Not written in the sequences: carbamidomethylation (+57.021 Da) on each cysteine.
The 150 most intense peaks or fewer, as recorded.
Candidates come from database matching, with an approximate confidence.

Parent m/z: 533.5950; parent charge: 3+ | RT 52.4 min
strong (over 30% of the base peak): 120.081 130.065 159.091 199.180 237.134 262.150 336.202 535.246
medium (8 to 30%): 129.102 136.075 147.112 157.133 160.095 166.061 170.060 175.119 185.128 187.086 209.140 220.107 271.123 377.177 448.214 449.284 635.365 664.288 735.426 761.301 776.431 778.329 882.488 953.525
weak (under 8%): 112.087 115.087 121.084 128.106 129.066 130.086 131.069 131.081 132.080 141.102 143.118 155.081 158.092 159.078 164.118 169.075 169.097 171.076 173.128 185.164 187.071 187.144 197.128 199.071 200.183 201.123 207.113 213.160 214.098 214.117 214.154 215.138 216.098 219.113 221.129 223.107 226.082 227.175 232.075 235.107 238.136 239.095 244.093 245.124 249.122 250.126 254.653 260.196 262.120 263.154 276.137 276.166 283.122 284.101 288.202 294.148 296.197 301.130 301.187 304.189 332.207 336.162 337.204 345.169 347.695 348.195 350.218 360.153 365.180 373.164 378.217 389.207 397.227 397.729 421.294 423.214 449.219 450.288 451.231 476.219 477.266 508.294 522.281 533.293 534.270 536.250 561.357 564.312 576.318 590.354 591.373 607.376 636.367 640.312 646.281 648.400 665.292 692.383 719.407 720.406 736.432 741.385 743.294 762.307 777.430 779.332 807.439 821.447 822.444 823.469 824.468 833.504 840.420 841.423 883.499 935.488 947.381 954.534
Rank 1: VHVLWWNESADSR [99%]
Mods: none
Molecular formula: C72H103N21O21
Calculated monoisotopic mass: 1597.7637 Da
Precursor error: -0.4 ppm
Matched intensity: 51%
Precursor neutral mass: 1597.763 Da
Interpreted peaks: 175.119 is y1; 262.150 is y2; 377.177 is y3; 448.214 is y4; 535.246 is y5; 664.288 is y6; 778.329 is y7; 237.134 is b2; 336.202 is b3; 449.284 is b4; 635.365 is b5; 821.447 is b6; 935.488 is b7; 158.092 is y1-NH3; 245.124 is y2-NH3; 360.153 is y3-NH3; 216.098 is y4-NH3++; 646.281 is y6-H2O; 761.301 is y7-NH3; 947.381 is y8-NH3; 209.140 is a2; 421.294 is a4; 185.164 is VL-CO internal; 187.071 is AD internal; 213.160 is VL internal; 226.082 is NE-H2O internal; 244.093 is NE internal; 301.130 is WN internal; 345.169 is WW-CO internal; 350.218 is HVL internal; 373.164 is WW internal; 112.087 is immonium R-NH3; 159.091 is immonium W; 160.095 is immonium W isotope; 238.136 is b2 isotope; 263.154 is y2 isotope; 337.204 is b3 isotope; 449.219 is y4 isotope; 450.288 is b4 isotope; 536.250 is y5 isotope; 636.367 is b5 isotope; 665.292 is y6 isotope; 762.307 is y7-NH3 isotope; 779.332 is y7 isotope; 822.444 is b6 isotope
Likely interfering peptide: IAFSSTSLLK (2+), giving 147.112 is y1; 185.128 is b2; 260.196 is y2; 561.357 is y5; 735.426 is y7; 882.488 is y8; 953.525 is y9

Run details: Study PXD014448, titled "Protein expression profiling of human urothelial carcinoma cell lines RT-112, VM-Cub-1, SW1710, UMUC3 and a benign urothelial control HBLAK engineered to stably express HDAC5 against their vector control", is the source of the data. Source species: Homo sapiens. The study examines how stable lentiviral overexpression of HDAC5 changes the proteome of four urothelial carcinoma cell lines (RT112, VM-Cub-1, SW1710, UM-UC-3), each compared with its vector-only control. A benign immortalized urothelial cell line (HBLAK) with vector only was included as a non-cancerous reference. Sample details: strain: HBLAK; material: cultured cells; genotype: empty vector control; health: benign urothelial; medium: CnT-Prime epithelial culture medium. The protease here was trypsin. Instrument: Q Exactive; fragmentation: HCD.